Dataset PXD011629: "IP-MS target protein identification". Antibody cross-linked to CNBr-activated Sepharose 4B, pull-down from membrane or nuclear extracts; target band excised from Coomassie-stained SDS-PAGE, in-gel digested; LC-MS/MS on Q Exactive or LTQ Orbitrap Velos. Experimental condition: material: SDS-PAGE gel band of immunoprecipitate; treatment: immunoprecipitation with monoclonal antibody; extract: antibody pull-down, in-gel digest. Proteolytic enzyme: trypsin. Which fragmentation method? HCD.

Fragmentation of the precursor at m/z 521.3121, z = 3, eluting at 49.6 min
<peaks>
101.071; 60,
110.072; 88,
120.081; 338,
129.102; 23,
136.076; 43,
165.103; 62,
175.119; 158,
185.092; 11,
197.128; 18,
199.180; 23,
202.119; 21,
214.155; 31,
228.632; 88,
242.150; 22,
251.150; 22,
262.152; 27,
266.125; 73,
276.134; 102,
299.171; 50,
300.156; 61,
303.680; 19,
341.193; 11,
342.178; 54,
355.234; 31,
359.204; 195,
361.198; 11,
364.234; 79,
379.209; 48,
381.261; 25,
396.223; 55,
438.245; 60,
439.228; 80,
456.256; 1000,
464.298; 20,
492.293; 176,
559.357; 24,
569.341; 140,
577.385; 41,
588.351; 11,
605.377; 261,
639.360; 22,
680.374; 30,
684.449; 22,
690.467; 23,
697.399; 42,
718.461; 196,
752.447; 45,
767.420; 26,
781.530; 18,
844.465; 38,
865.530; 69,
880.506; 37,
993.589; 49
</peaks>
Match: LLHQLIFQIPPSR, probability 99%
Calculated monoisotopic mass: 1560.9140 Da
Mass error: +0.3 ppm
Matched intensity: 86%
Cleavages seen: 10 of 12
Measured neutral mass: 1560.914 Da
Order taken from the database: L1-H3
Fragment assignments:
456.26 y_4
120.08 imm(F)
605.38 b_5
718.46 b_6
359.20 y_3
492.29 b_4
175.12 y_1
569.34 y_5
276.13 internal FQ
228.63 y_4++
110.07 imm(H)
439.23 y_4-NH3
364.23 b_3
266.13 internal HQ
865.53 b_7
438.25 y_4-H2O
101.07 imm(Q)
342.18 y_3-NH3
993.59 b_8
379.21 internal LHQ
697.40 y_6
577.39 a_5
844.47 y_7
355.23 internal QLI
214.16 internal QL-CO
680.37 y_6-NH3
262.15 y_2
690.47 a_6
199.18 a_2
242.15 internal QL
251.15 internal LH
464.30 a_4
588.35 b_5-NH3
185.09 internal PS
341.19 y_3-H2O